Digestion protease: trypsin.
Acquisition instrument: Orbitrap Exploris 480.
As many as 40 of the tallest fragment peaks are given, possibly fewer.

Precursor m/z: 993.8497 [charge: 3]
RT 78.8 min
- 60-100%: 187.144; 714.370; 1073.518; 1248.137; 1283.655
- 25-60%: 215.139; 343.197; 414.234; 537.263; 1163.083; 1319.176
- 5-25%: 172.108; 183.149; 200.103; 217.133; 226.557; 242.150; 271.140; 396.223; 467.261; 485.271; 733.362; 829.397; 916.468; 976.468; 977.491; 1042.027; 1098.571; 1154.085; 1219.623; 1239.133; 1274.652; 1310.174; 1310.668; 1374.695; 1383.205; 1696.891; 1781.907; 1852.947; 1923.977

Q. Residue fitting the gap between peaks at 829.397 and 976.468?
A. That is a gap of 147.071, so it matches phenylalanine (F) (residue mass 147.068).

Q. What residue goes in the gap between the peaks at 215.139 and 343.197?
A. The gap comes to 128.058. The residue that fits is glutamine (Q), residue mass 128.059.

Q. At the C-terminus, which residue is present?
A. K, that is, lysine.

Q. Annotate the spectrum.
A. 714.37 -> y6, 829.40 -> y7, 976.47 -> y8, 1073.52 -> y9, 537.26 -> y9++, 1283.66 -> y11, 1042.03 -> y18++, 1098.57 -> y19++, 1163.08 -> y20++, 1219.62 -> y21++, 1248.14 -> y22++, 1319.18 -> y24++, 1383.21 -> y25++, 215.14 -> b2, 343.20 -> b3, 414.23 -> b4, 485.27 -> b5, 1696.89 -> b16, 1154.09 -> y20-H2O++, 1239.13 -> y22-H2O++, 1274.65 -> y23-H2O++, 1310.17 -> y24-H2O++, 1310.67 -> y24-NH3++, 1374.70 -> y25-NH3++, 396.22 -> b4-H2O, 467.26 -> b5-H2O, 187.14 -> a2, 172.11 -> internal-QA-CO, 200.10 -> internal-QA, 242.15 -> internal-LQ, 271.14 -> internal-QAA

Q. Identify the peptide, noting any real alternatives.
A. TLQAAGLEIENIRDATPIPFN[Deamidated]GC[Carbamidomethyl]RPPK (firm, 99%)

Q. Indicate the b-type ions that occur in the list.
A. b2, b3, b4, b5 and b16.